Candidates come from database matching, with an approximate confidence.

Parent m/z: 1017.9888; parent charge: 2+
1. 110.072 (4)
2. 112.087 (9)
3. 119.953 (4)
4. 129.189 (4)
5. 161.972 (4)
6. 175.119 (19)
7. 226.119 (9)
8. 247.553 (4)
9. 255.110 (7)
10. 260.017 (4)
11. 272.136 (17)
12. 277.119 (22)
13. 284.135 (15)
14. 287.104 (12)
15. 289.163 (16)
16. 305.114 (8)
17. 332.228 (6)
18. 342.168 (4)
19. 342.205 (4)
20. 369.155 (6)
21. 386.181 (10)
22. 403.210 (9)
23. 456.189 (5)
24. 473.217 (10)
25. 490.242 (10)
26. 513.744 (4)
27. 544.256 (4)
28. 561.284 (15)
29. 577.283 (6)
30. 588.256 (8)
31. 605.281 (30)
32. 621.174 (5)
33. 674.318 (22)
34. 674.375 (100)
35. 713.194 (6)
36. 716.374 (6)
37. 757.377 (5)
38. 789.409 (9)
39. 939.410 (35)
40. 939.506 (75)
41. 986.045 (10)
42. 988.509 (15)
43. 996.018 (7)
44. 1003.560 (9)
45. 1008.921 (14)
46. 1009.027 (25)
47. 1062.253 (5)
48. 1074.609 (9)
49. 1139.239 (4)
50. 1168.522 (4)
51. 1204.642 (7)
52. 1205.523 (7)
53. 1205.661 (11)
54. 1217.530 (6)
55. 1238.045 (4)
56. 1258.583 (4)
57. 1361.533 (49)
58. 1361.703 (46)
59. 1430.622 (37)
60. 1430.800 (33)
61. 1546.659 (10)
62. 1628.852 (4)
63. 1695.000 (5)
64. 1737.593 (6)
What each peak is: [(175.119, "y1 +R"), (289.163, "y2 +N"), (403.210, "y3 +N"), (490.242, "y4 +S"), (561.284, "y5 +A"), (674.375, "y6 +I"), (305.114, "b2 +[Acetyl]-DF"), (605.281, "b5 +SGR"), (272.136, "y2-NH3"), (386.181, "y3-NH3"), (473.217, "y4-NH3"), (544.256, "y5-NH3"), (287.104, "b2-H2O"), (588.256, "b5-NH3"), (277.119, "a2"), (112.087, "R-NH3 immonium")]
Proposed peptide: [Acetyl]-DFSGRPQMATLDIASNNR
Est. probability: 90%
Alternatives: nothing close
Calculated mass: 2033.9589 Da
Bonds covered: 8 of 17
Source protein: Steroid 17-alpha-hydroxylase/17,20 lyase (CYP17A1, P05093)
Observed mass: 2033.963 Da

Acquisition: The material is from Homo sapiens. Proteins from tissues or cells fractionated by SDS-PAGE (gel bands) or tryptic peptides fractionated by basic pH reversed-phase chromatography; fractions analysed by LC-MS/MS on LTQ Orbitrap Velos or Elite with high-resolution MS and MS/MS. Sample conditions: clinical group: histologically normal; time: adult; material: adrenal gland; extract: SDS-PAGE gel protein fractionation; method: gel fractionation, LTQ Orbitrap Elite; fraction: 14. Enzyme used for proteolysis: trypsin. MS2 fragmentation method: HCD.